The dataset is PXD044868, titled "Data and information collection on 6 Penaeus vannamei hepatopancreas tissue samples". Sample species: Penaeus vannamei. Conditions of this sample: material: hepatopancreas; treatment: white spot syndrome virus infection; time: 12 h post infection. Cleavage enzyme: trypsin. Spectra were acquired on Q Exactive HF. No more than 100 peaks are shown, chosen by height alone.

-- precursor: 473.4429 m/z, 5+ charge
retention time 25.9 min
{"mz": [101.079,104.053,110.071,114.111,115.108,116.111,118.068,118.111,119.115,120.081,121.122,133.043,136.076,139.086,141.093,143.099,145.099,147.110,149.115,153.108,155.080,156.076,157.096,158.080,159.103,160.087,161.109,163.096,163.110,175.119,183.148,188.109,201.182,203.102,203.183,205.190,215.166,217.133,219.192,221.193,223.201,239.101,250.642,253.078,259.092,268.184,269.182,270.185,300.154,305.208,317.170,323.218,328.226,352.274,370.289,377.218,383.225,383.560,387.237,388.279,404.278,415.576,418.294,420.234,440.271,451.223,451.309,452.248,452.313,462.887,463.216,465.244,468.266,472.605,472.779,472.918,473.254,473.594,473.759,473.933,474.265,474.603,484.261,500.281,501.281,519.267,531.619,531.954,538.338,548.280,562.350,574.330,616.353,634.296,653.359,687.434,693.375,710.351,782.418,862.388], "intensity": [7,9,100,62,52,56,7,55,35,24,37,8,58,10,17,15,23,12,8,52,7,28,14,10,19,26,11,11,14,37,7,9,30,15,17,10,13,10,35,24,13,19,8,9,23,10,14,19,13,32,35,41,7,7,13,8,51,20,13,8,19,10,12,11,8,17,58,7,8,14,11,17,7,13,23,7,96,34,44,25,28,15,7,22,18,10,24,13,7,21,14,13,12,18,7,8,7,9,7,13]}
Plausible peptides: {"(itraq8)-DHTGK(itraq8)PPC(cam)PMDC(cam)AIR": "95%"}
Mods: an iTRAQ 8-plex tag on the N-terminus, an iTRAQ 8-plex tag on K5, carbamidomethylation on C8 and carbamidomethylation on C12 | Elemental formula: C85[13C]14H163N29[15N]2O29S3 | Calculated mass: 2362.1806 Da | Share of listed intensity explained: 30% | Bonds covered: 7 of 14 | Source protein: Pacifastin light chain (C7M84_012148, A0A423SZH0) | Protein positions: 1201-1215
Marked peaks: immonium M 104.053, immonium H 110.071, reporter ion 114.111, reporter ion 115.108, reporter ion 116.111, reporter ion 118.111, reporter ion 119.115, reporter ion 121.122, immonium C(cam) 133.043, y(1)+ 175.119, cleaved tag 305.208, b(5)+++ 383.225, b(5)+++ 13C 383.560, b(6)+++ 415.576, b(1)+ 420.234, y(4)+ 519.267, b(5)++ 574.330, y(5)+ 634.296, y(7)+ 862.388